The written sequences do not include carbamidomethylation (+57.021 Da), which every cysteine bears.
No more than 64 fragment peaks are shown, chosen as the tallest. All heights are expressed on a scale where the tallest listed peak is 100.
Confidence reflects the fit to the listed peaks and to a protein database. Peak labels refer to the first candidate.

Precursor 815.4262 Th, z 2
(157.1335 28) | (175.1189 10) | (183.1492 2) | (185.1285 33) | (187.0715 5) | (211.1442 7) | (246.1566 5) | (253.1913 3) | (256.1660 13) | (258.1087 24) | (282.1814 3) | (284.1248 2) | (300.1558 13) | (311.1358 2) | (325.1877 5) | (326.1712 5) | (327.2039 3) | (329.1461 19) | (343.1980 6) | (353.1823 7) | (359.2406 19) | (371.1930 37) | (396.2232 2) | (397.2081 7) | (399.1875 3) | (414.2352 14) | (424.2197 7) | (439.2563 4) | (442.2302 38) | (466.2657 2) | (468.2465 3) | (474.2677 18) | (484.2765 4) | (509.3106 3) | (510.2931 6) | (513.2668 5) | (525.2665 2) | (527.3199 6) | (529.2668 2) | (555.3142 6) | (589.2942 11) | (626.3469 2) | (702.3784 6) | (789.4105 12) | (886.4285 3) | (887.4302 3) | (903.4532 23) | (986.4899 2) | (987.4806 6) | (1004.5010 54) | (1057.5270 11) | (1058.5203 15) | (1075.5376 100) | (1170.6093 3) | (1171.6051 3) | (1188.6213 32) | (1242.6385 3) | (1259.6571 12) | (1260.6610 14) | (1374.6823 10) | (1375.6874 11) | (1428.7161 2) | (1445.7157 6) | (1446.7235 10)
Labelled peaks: y1 175.1189, y2 246.1566, y3 359.2406, y4 474.2677, y5 589.2942, y6 702.3784, y7 789.4105, y8 903.4532, y9 1004.5010, y10 1075.5376, y11 1188.6213, y12 1259.6571, y13 1374.6823, y14 1445.7157, b2 185.1285, b3 256.1660, b4 371.1930, b5 442.2302, b6 555.3142, b7 626.3469, y8-NH3 886.4285, y9-H2O 986.4899, y9-NH3 987.4806, y10-H2O 1057.5270, y10-NH3 1058.5203, y10-H2O^2 529.2668, y11-H2O 1170.6093, y11-NH3 1171.6051, y12-NH3 1242.6385, b4-H2O 353.1823, b5-H2O 424.2197, a2 157.1335, a4 343.1980, a5 414.2352, a6 527.3199, int AN[Deamidated] 187.0715, int AN[Deamidated]A 258.1087, int LAN[Deamidated] 300.1558, y8-NH3 M+1 887.4302, y12 M+1 1260.6610, y13 M+1 1375.6874, y14 M+1 1446.7235
Candidates, best first:
1. ALAN[Deamidated]AIATNSIDDLAR	99%
Molecular formula: C68H116N20O26
Calculated mass: 1628.8370 Da
Precursor error: +0.5 ppm
Explained intensity: 87%

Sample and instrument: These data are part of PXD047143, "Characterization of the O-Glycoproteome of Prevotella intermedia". The sample under study is from Prevotella intermedia ATCC 25611 = DSM 20706. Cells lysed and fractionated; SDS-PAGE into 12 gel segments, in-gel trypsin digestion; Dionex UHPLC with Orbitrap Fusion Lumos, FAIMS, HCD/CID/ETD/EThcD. Conditions of this sample: strain: ATCC 25611. The digest was prepared with trypsin. The mass spectrometer used for acquisition was Orbitrap Fusion Lumos.